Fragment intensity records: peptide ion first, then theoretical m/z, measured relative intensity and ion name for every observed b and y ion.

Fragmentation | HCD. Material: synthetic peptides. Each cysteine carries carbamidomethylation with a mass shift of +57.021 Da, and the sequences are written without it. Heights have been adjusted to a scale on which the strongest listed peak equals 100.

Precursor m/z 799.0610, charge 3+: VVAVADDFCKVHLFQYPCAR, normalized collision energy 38
175.119	19	y1
199.144	100	b2
246.156	2	y2
270.181	69	b3
369.250	2	b4
406.187	3	y3
503.239	53	y4
596.290	8	y9^2+
645.824	1	y10^2+
666.303	30	y5
709.872	2	y11^2+
789.887	9	y12^2+
794.361	27	y6
863.421	7	y13^2+
920.935	6	y14^2+
941.430	72	y7
978.448	7	y15^2+
1013.967	14	y16^2+
1054.514	54	y8
1063.501	3	y17^2+
1099.020	8	y18^2+
1191.573	85	y9
1290.641	33	y10
1418.736	7	y11
1578.767	2	y12

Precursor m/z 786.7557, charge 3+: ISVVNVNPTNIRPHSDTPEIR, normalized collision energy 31
175.119	13	y1
201.123	19	b2
288.203	25	y2
300.192	15	b3
399.260	3	b4
513.303	3	b5
514.298	4	y4
604.313	4	y10^2+
612.372	5	b6
615.346	42	y5
660.855	3	y11^2+
717.876	4	y12^2+
730.373	2	y6
768.400	6	y13^2+
816.926	83	y14^2+
873.948	100	y15^2+
923.482	38	y16^2+
980.503	88	y17^2+
1030.038	43	y18^2+
1036.032	7	b19^2+
1051.517	7	y9
1079.572	10	y19^2+
1123.088	10	y20^2+

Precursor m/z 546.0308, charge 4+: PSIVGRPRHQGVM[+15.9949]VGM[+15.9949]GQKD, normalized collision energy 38
134.045	37	y1
185.092	48	b2
262.140	96	y2
298.176	9	b3
305.687	3	b6^2+
326.142	11	y6^2+
390.198	6	y3
395.892	23	b11^3+
428.914	39	b12^3+
432.264	5	b8^2+
447.220	28	y4
477.926	100	b13^3+
500.794	3	b9^2+
510.949	11	b14^3+
529.956	24	b15^3+
564.823	6	b10^2+
593.334	43	b11^2+
594.255	11	y5
610.367	3	b6
642.868	61	b12^2+
651.277	33	y6
666.344	9	y18^3+
695.354	22	y19^3+
716.385	59	b13^2+
750.345	9	y7
765.920	7	b14^2+
794.430	33	b15^2+

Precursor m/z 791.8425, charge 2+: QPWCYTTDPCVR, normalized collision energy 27
175.119	13	y1
274.187	1	y2
412.198	9	b3
531.271	100	y4
586.247	3	y9^2+
646.298	12	y5
727.813	6	y11^2+
747.345	19	y6
848.393	35	y7
1011.456	26	y8
1171.487	12	y9
1357.566	14	y10

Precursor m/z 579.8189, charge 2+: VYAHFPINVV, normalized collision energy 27
118.086	8	y1
217.155	18	y2
263.139	4	b2
331.198	2	y3
358.182	2	b6^2+
414.724	3	b7^2+
471.235	5	b4
471.745	40	b8^2+
521.279	13	b9^2+
541.334	2	y5
618.303	26	b5
688.403	1	y6
715.356	4	b6
828.440	25	b7
896.499	4	y8
942.483	100	b8
1041.552	14	b9
1059.562	1	y9

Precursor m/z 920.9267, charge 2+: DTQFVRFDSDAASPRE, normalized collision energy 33
148.060	10	y1
345.140	17	b3
401.214	17	y3
488.246	9	y4
492.209	20	b4
630.321	97	y6
832.380	53	y8
847.400	11	b15^2+
863.413	100	y15^2+
894.447	16	b7
947.406	16	y9
1009.474	44	b8
1094.475	12	y10
1096.506	11	b9
1211.533	56	b10
1282.570	11	b11
1353.607	12	b12
1440.639	13	b13

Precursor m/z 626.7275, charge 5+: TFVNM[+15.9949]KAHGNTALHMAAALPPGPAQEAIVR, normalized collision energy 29
175.119	15	y1
249.123	13	b2
274.187	9	y2
294.179	3	y5^2+
348.192	3	b3
358.208	6	y6^2+
387.271	10	y3
442.253	44	y8^2+
458.309	29	y4
462.235	3	b4
519.291	5	y10^2+
557.269	9	b15^3+
567.817	35	y11^2+
580.948	14	b16^3+
587.351	37	y5
604.628	42	b17^3+
609.270	11	b5
628.307	100	b18^3+
666.001	28	b19^3+
715.410	57	y6
786.447	27	y7
835.401	6	b15^2+
883.500	14	y8
906.438	7	b17^2+
940.521	17	y9
941.956	43	b18^2+
998.498	50	b19^2+
1037.574	16	y10

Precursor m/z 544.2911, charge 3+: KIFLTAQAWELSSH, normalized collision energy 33
156.077	100	y1
222.116	1	y4^2+
242.186	4	b2
243.109	46	y2
302.197	1	b5^2+
330.141	55	y3
337.715	2	b6^2+
379.677	7	y6^2+
389.255	7	b3
401.745	3	b7^2+
437.263	2	b8^2+
443.225	53	y4
502.339	11	b4
530.303	1	b9^2+
572.267	52	y5
603.386	14	b5
674.424	20	b6
695.344	1	y12^2+
758.347	27	y6
802.482	16	b7
829.384	16	y7
873.519	17	b8
957.442	1	y8
1059.599	2	b9
1188.641	1	b10

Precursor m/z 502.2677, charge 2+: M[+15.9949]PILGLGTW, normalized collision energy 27
205.097	100	y1
245.095	7	b2
306.145	18	y2
358.180	12	b3
471.264	7	b4
528.285	11	b5
641.369	18	b6
698.391	14	b7
799.438	24	b8

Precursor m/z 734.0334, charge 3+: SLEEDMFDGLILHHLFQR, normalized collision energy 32
175.119	18	y1
201.123	100	b2
303.178	10	y2
330.166	27	b3
350.698	5	y5^2+
419.228	13	y6^2+
450.246	26	y3
459.209	4	b4
475.770	11	y7^2+
532.312	14	y8^2+
563.330	30	y4
574.235	8	b5
588.854	7	y9^2+
617.364	81	y10^2+
674.878	58	y11^2+
700.389	69	y5
748.412	71	y12^2+
813.932	48	y13^2+
837.448	70	y6
871.446	65	y14^2+
935.967	59	y15^2+
950.532	59	y7
1000.488	81	y16^2+
1063.616	28	y8
1233.721	20	y10
1348.748	18	y11
1495.817	7	y12

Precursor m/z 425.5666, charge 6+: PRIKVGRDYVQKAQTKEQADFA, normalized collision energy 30
248.174	20	b4^2+
254.161	37	b2
297.708	12	b5^2+
308.191	14	b8^3+
367.245	6	b3
395.568	8	b10^3+
404.269	13	b7^2+
438.254	23	b11^3+
461.783	35	b8^2+
495.340	15	b4
504.632	34	b13^3+
543.314	66	b9^2+
547.318	21	b14^3+
581.000	44	b15^3+
592.849	62	b10^2+
623.699	28	b16^3+
656.878	100	b11^2+
666.713	25	b17^3+
709.399	12	b18^3+
720.925	46	b12^2+
756.444	13	b13^2+

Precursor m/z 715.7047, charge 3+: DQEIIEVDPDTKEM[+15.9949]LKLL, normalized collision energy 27
132.102	14	y1
244.093	82	b2
245.186	17	y2
373.135	100	b3
373.281	11	y3
486.219	30	b4
496.296	6	y8^2+
599.304	8	b5
602.336	51	y10^2+
659.850	26	y11^2+
709.384	29	y12^2+
728.346	4	b6
762.443	4	y6
773.905	34	y13^2+
830.447	77	y14^2+
886.989	25	y15^2+
951.511	31	y16^2+
1203.665	15	y10

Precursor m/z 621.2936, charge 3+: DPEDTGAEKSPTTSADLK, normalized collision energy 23
147.113	7	y1
213.087	32	b2
260.197	74	y2
317.674	1	y6^2+
342.130	36	b3
416.724	67	y8^2+
446.261	2	y4
457.157	33	b4
460.240	20	y9^2+
472.204	6	b9^2+
515.720	31	b10^2+
524.288	11	y10^2+
533.293	8	y5
558.204	29	b5
564.246	6	b11^2+
588.809	8	y11^2+
614.770	9	b12^2+
624.328	11	y12^2+
634.341	20	y6
652.838	70	y13^2+
665.294	4	b13^2+
686.263	12	b7
703.362	63	y14^2+
735.388	11	y7
744.328	5	b15^2+
760.876	100	y15^2+
801.842	44	b16^2+
815.305	17	b8
825.397	87	y16^2+
832.441	47	y8
873.923	2	y17^2+
919.473	21	y9
943.400	14	b9
1030.432	21	b10